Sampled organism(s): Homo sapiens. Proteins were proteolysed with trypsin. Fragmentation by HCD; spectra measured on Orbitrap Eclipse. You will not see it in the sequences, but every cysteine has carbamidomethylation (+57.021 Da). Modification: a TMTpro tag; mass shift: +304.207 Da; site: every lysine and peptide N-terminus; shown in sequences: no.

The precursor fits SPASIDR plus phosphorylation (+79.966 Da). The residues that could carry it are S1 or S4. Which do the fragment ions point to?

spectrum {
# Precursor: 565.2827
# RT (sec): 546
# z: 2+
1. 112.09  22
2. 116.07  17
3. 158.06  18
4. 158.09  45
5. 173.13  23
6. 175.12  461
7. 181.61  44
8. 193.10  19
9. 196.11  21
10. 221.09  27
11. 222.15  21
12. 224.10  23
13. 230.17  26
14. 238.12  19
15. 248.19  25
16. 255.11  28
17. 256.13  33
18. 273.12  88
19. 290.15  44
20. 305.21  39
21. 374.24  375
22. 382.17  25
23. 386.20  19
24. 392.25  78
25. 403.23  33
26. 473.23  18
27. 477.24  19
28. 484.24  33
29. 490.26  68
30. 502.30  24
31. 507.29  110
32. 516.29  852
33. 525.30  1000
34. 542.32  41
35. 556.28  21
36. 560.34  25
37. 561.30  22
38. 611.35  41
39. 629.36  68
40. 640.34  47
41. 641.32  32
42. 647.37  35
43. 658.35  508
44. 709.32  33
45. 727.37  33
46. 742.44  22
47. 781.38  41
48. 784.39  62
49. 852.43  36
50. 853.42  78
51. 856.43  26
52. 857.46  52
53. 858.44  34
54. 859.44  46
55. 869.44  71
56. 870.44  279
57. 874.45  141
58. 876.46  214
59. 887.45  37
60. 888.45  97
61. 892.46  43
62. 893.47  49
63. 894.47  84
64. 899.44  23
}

Fits S1, not S4: y(4) at 490.26, y(5) at 561.30 and y(6) at 658.35. S1 is the site: S[+79.9663]PASIDR.

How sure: almost certain, 99%
Annotated peaks:
Imm-R-NH3 112.09
y(1)-NH3 158.09
y(1) 175.12
internal PAS-H2O 238.12
internal PAS 256.13
y(2)-NH3 273.12
y(2) 290.15
whole tag 305.21
y(3)-NH3 386.20
y(3) 403.23
y(4)-NH3 473.23
internal PASID 484.24
y(4) 490.26
parent-H3PO4²⁺ 516.29
b(3)-H3PO4 542.32
parent-H2O²⁺ 556.28
y(5) 561.30
b(4)-H3PO4 629.36
y(6)-H2O 640.34
y(6)-NH3 641.32
y(6) 658.35
b(4)-H2O 709.32
b(5)-H3PO4 742.44
b(6)-H3PO4 857.46